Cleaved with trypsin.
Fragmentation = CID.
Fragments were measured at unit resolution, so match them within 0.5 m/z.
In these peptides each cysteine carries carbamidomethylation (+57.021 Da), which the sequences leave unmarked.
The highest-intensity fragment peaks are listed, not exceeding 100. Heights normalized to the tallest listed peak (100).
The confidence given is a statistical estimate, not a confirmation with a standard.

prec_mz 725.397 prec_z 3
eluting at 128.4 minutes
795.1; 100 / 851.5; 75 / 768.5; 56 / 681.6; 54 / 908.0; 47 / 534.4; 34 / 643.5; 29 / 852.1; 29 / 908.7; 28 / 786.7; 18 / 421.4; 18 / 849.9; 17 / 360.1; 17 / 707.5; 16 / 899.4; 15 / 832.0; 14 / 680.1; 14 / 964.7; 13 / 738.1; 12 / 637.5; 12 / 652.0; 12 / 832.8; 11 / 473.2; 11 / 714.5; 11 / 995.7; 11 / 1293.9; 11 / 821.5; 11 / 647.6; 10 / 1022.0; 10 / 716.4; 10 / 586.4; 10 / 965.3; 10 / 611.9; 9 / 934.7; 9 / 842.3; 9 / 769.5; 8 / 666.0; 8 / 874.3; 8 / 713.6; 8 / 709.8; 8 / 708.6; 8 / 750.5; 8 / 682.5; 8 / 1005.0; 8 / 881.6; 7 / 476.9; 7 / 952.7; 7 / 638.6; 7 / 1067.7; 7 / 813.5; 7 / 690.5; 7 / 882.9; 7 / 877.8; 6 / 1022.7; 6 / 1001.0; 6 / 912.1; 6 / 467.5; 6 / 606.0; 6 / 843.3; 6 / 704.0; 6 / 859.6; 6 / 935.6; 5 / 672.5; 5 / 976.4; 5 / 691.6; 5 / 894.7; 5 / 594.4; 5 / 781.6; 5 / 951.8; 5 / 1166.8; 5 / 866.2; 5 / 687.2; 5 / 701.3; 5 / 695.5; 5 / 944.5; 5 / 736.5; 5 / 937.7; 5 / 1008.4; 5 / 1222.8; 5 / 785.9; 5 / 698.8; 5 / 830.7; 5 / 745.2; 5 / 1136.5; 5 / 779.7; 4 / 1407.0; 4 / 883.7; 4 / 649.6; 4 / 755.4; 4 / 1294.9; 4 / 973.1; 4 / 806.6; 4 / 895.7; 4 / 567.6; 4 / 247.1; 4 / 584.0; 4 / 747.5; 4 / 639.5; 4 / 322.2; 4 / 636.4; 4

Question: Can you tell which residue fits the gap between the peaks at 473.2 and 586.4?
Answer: Taking the difference yields 113.2, in agreement with leucine or isoleucine (L/I), residue mass 113.1.

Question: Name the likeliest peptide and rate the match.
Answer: MDILLNGDK[+8.0142]VDALSFIVHR[+10.0083]
Confidence: 99%

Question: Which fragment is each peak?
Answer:
247.1: b2
322.2: y2
360.1: b3
421.4: y3
473.2: b4
534.4: y4
584.0: y10^2
586.4: b5
611.9: b11^2
647.6: b12^2
652.0: y11^2
681.6: y5
704.0: b13^2
738.1: y13^2
747.5: b14^2
750.5: y6-18
768.5: y6
769.5: y6 iso1
795.1: y14^2
851.5: y15^2
881.6: y7
908.0: y16^2
934.7: y8-18
952.7: y8
964.7: y17^2
995.7: b18^2
1022.0: y18^2
1067.7: y9
1166.8: y10
1222.8: b11
1293.9: b12
1294.9: b12 iso1

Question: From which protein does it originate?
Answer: Elongation factor 4 (lepA, A6QHC7), residues 493 to 511.